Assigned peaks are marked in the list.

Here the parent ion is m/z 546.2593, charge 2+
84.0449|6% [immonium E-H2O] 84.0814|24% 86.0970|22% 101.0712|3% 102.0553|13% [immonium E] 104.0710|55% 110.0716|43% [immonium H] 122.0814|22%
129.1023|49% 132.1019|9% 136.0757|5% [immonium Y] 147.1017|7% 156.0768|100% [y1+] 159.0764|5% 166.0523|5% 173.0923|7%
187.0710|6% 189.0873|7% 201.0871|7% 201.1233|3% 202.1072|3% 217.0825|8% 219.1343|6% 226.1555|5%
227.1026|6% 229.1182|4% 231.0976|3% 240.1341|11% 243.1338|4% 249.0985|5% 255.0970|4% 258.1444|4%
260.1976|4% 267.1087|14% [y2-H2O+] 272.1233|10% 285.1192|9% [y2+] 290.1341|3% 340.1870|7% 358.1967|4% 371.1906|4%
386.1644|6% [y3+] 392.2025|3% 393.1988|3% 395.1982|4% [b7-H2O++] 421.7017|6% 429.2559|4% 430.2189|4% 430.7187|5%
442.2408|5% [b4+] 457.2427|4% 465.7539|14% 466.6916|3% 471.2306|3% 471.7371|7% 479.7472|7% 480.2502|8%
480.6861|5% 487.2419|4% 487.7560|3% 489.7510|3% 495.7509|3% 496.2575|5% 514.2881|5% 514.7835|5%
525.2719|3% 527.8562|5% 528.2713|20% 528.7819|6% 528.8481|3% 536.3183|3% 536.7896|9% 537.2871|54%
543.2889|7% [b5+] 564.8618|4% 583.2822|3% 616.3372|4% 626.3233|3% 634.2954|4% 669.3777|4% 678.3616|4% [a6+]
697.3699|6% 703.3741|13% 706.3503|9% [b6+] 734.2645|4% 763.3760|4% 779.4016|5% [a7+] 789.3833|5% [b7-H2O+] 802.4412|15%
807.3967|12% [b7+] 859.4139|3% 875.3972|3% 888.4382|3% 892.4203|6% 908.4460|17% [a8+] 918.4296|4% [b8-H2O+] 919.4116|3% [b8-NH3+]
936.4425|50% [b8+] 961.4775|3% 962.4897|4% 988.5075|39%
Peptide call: RDAVTYTEH (0.99)
Modifications: none; Elemental formula: C46H70N14O17; Precursor mass error: -0.3 ppm; Cleavages seen: 5 of 8; Organism: Homo sapiens; Stretches of unproven order: R1-V4

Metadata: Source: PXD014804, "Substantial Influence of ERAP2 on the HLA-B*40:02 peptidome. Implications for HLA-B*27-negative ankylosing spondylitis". Sample species: Homo sapiens. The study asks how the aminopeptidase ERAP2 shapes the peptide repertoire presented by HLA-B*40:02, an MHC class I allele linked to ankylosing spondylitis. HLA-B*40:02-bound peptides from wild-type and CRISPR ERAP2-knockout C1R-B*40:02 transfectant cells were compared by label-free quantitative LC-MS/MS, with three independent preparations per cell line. Conditions of this sample: strain: HMy2.C1R transfected with HLA-B*40:02; material: B lymphoblastoid cells; extract: HLA class I-bound peptides (W6/32 immunoaffinity, acid elution). The spectra come from peptides that were not subjected to protease digestion. These are HCD spectra acquired on Q Exactive.